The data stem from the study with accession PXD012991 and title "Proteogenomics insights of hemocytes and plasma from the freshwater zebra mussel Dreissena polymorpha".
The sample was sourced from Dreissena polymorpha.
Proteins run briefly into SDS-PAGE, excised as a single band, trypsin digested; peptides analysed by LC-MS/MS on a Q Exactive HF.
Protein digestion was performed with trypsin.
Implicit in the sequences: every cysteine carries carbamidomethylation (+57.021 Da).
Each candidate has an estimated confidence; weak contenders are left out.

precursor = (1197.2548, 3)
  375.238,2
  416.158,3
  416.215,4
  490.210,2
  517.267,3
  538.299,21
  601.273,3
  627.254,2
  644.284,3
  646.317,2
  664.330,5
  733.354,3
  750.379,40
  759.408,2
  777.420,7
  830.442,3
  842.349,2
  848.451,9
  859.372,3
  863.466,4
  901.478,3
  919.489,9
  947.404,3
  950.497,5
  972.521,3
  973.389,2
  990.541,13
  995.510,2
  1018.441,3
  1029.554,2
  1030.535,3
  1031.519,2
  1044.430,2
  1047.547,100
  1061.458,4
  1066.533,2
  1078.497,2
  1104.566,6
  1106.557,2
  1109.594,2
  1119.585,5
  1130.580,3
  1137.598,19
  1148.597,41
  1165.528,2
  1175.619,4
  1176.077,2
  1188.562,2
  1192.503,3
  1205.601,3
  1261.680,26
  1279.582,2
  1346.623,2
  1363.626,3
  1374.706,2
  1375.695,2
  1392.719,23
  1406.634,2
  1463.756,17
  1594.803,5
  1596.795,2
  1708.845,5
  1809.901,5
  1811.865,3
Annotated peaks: none made
Possible sequences: unassigned